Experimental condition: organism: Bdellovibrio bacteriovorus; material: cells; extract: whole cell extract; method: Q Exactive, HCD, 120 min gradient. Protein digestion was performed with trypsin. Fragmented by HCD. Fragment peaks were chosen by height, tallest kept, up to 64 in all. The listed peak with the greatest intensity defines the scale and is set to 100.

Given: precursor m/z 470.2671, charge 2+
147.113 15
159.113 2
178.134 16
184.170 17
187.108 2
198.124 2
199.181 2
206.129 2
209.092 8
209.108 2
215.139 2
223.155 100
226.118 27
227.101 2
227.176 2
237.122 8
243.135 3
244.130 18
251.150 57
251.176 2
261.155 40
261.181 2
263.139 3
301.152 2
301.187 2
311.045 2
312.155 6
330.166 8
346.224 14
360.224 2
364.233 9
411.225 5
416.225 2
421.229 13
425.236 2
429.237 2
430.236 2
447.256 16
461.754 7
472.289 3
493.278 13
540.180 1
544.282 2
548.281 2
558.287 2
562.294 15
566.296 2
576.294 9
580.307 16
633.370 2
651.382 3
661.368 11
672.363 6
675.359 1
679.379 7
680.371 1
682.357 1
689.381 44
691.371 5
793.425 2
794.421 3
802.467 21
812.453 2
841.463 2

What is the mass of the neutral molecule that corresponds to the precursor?
The calculation (m/z − 1.00728) × 2 returns 938.520 Da.

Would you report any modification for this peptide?
None.

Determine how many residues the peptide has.
The peptide is 8 residues long.

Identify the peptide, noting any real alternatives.
1. HILESVNK (prob. 0.99)

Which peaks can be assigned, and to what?
y1 = 147.113, int. SV-28 = 159.113, int. SV = 187.108, int. IL-28 = 199.181, int. LE-28 = 215.139, a2 = 223.155, int. IL = 227.176, int. LE = 243.135, y2-17 = 244.130, b2 = 251.150, y2 = 261.155, int. SVN = 301.152, int. LES-18 = 312.155, int. LES = 330.166, b3-18 = 346.224, y3 = 360.224, b3 = 364.233, int. LESV = 429.237, y4 = 447.256, prec-17^2 = 461.754, b4 = 493.278, y5-18 = 558.287, b5-18 = 562.294, y5 = 576.294, b5 = 580.307, a6 = 651.382, b6-18 = 661.368, y6-17 = 672.363, b6 = 679.379, y6 = 689.381, b7 = 793.425, y7 = 802.467